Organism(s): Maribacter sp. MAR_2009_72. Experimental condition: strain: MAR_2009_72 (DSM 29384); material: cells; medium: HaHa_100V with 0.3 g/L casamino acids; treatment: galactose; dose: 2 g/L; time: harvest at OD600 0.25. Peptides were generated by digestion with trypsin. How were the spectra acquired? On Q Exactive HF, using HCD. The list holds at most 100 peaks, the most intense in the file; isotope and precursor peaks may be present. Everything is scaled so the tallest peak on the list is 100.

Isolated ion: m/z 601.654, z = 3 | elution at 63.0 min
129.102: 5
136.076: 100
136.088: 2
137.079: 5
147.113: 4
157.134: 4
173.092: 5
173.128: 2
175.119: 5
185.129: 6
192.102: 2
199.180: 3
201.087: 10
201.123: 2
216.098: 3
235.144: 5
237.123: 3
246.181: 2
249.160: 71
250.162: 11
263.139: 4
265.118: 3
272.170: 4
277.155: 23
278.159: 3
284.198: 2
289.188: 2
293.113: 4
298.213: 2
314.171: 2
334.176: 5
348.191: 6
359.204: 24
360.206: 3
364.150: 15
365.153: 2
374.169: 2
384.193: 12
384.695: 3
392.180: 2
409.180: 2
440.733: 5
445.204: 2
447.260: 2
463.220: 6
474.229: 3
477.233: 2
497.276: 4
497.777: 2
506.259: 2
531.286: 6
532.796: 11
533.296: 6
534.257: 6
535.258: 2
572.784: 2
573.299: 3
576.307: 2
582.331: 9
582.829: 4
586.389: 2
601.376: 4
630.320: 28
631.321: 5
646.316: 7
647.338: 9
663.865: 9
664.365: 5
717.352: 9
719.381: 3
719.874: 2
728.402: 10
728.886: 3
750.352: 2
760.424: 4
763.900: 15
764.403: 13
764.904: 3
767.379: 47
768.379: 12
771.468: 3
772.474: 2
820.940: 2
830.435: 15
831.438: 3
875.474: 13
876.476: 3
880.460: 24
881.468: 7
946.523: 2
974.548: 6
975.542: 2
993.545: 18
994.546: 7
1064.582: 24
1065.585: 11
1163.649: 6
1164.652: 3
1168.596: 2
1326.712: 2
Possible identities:
1) YLAEYVALIHGVDSPR, very high
Calculated monoisotopic mass: 1801.9363 Da | Matched intensity: 81%
Explained peaks: 136.076: Imm-Y; 249.160: a2; 767.379: y7; 630.320: y6; 880.460: y8; 359.204: y3; 1064.582: y10; 277.155: b2; 993.545: y9; 763.900: y14^2+; 364.150: int(AEY); 764.403: y14^2+ iso1; 768.379: y7 iso1; 384.193: y7^2+; 532.796: y10^2+; 1065.585: y10 iso1; 250.162: a2 iso1; 201.087: int(AE); 582.331: y11^2+; 663.865: y12^2+; 881.468: y8 iso1; 994.546: y9 iso1; 348.191: b3; 185.129: int(LA); 463.220: int(AEYV); 533.296: y10^2+ iso1; 1163.649: y11; 334.176: int(YVA); 631.321: y6 iso1; 137.079: Imm-Y iso1; 173.092: int(AE-CO); 175.119: y1; 664.365: y12^2+ iso1; 235.144: int(YV-CO); 440.733: y8^2+; 293.113: int(EY); 582.829: y11^2+ iso1; 263.139: int(YV); 497.276: y9^2+; 157.134: int(LA-CO); 272.170: y2; 360.206: y3 iso1; 474.229: y4; 384.695: y7^2+ iso1; 278.159: b2 iso1; 719.381: y13-H2O^2+; 573.299: y5; 1164.652: y11 iso1; 764.904: y14^2+ iso2; 265.118: int(EY-CO); 365.153: int(AEY) iso1; 314.171: int(LAE); 284.198: int(VAL); 409.180: int(HGVD); 374.169: int(EYV-H2O); 477.233: b4; 750.352: y7-NH3; 447.260: int(YVAL); 719.874: y13-NH3^2+; 1326.712: y12; 497.777: y9^2+ iso1; 392.180: int(EYV); 298.213: int(ALI)
Probable co-eluting peptide: KGPIFANFVLADEINR/3 at m/z 602.00, with 531.286: y4; 646.316: y5; 717.352: y6; 830.435: y7; 875.474: b8; 974.548: b9